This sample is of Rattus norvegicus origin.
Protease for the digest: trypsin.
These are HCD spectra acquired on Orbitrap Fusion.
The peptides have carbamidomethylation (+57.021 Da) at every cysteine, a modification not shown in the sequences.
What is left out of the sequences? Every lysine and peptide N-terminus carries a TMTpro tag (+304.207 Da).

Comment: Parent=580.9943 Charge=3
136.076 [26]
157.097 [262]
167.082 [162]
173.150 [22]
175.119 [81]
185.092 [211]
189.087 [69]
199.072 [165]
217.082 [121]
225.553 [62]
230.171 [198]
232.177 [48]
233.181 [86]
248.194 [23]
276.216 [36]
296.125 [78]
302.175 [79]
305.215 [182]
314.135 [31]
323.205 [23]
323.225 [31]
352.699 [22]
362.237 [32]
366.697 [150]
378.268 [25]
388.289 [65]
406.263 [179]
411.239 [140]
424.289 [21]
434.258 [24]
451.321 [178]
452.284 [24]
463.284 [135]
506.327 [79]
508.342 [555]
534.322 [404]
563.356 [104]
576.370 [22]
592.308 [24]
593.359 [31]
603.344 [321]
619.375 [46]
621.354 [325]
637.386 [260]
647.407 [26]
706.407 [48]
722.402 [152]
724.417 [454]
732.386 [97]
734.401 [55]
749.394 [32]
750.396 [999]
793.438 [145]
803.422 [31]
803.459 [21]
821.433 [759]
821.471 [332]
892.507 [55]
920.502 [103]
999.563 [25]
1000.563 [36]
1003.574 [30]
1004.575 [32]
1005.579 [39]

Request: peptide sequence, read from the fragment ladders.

Precursor m/z 580.9943, charge 3+, neutral mass 1739.961 Da.

y series | from C-terminus | start H2O + H+ (19.018):
y1 451.321: +432.303 = K(+304.21)
y2 508.342: +57.021 = G
y3 637.386: +129.044 = E
y4 724.417: +87.031 = S
y5 821.471: +97.054 = P
The last y ion falls 919.50 short of MH+, which corresponds to residues not identified by this step

b ladder, read from the N-terminal end, beginning with a proton (1.007):
b1 406.263: +405.256 = T with the terminal +304.21
b2 463.284: +57.021 = G
b3 534.322: +71.038 = A
b4 621.354: +87.032 = S
b5 750.396: +129.042 = E
b6 821.433: +71.037 = A
b7 920.502: +99.069 = V

Match: TGASEAVPSEGK, calculated mass 1739.955 Da.

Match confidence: 99%
Interpreted peaks: {"b5": 750.40, "b6": 821.43, "y2": 508.34, "y4": 724.42, "b3": 534.32, "y5": 821.47, "b4": 621.35, "b4-H2O": 603.34, "int(PS-CO)": 157.10, "y3": 637.39, "int(PS)": 185.09, "whole tag": 305.22, "b1": 406.26, "y1": 451.32, "int(SE-H2O)": 199.07, "int(PS-H2O)": 167.08, "a5": 722.40, "a6": 793.44, "y5++": 411.24, "b2": 463.28, "int(SE)": 217.08, "b7": 920.50, "b5-H2O": 732.39, "a3": 506.33, "int(PSE-H2O)": 296.13, "int(SE-CO)": 189.09, "a7": 892.51, "y4-H2O": 706.41, "y3-H2O": 619.38, "int(PSE)": 314.14, "b6-H2O": 803.42, "a4": 593.36, "a1": 378.27, "y5-H2O": 803.46}